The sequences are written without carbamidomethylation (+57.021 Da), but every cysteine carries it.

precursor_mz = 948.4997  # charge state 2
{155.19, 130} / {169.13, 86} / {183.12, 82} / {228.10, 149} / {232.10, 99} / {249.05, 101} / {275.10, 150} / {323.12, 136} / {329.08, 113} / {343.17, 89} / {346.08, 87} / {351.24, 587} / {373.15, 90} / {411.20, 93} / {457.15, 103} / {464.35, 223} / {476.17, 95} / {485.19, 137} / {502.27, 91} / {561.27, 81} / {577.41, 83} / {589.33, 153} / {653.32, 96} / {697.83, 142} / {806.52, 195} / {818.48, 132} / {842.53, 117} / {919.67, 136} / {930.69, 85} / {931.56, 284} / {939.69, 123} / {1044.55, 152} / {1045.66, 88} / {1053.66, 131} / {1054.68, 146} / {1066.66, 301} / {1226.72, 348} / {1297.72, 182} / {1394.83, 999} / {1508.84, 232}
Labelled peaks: y1 +K[Label:13C(6)15N(2)] = 155.19; y3 +PV = 351.24; y4 +L = 464.35; y5 +L = 577.41; y7 +TQ = 806.52; y8 +I = 919.67; y9 +F = 1066.66; y10 +C = 1226.72; y11 +A = 1297.72; y12 +P = 1394.83; y12++ = 697.83; y13 +N = 1508.84; b3 +GVA = 228.10; b5 +CN = 502.27; b5-NH3 = 485.19; b7-NH3 = 653.32; precursor-H2O++ = 939.69
Top candidate: GVACNPACFITQLLPVK[Label:13C(6)15N(2)] (99%)
Elemental formula: C78[13C]6H138N20[15N]2O23S2
Monoisotopic mass: 1894.9889 Da
Bonds covered: 12 of 16
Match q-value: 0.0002
Precursor neutral mass: 1894.985 Da
Order not shown by the fragments: G1-A3, T11-Q12, P15-V16

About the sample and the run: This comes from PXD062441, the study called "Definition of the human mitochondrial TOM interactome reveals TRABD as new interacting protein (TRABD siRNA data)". Sample organism: Homo sapiens. Experimental condition: strain: HEK293 Flp-In T-REx; material: whole cell lysate; medium: SILAC DMEM high glucose with 10% dialyzed FBS; time: 72 h after siRNA transfection; silac mix: TRABD siRNA versus non-targeting siRNA. Protein digestion was performed with trypsin. Spectra were acquired by HCD fragmentation; the instrument was Orbitrap Ascend. Fragment tolerance: 0.5 m/z.